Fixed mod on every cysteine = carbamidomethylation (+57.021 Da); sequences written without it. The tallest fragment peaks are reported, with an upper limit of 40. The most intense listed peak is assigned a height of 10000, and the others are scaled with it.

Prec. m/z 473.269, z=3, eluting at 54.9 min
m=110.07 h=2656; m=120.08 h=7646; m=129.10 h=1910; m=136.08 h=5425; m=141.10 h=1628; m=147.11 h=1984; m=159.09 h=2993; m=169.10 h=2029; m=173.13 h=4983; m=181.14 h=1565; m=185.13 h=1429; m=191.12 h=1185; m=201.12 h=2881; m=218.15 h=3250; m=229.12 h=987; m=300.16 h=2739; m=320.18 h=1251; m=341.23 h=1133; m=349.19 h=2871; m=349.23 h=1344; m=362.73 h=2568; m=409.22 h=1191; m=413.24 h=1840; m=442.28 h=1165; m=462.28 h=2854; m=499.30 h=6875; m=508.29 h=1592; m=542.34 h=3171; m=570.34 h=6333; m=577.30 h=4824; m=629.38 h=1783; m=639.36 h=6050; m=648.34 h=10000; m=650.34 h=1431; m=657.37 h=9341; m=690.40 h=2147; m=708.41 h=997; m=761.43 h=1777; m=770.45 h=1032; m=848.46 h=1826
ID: RAITGASLADIMAK (confidence 99%)
Calculated monoisotopic mass: 1416.7759 Da
Intensity explained: 65%
Protein: Large ribosomal subunit protein eL24 (RPL24, P83731)
Position in protein: 80-93
Taxon: Homo sapiens
Observed mass: 1416.785 Da
Fragment ions:
147.11	y1
218.15	y2
349.19	y3
462.28	y4
577.30	y5
648.34	y6
761.43	y7
848.46	y8
341.23	b3
442.28	b4
499.30	b5
570.34	b6
657.37	b7
129.10	y1-H2O
201.12	y2-NH3
639.36	b7-H2O
320.18	b7-H2O(2+)
542.34	a6
629.38	a7
185.13	int AI
229.12	int DI
300.16	int LAD
413.24	int LADI

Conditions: The specimen is from Homo sapiens. The sample: extract: whole proteome; method: triplex SILAC (light/medium/heavy), basic reversed-phase fractionation, Q Exactive; silac mix: light DMSO, medium lenalidomide 1 uM, heavy lenalidomide 10 uM; fraction: 14. The data were collected using HCD fragmentation.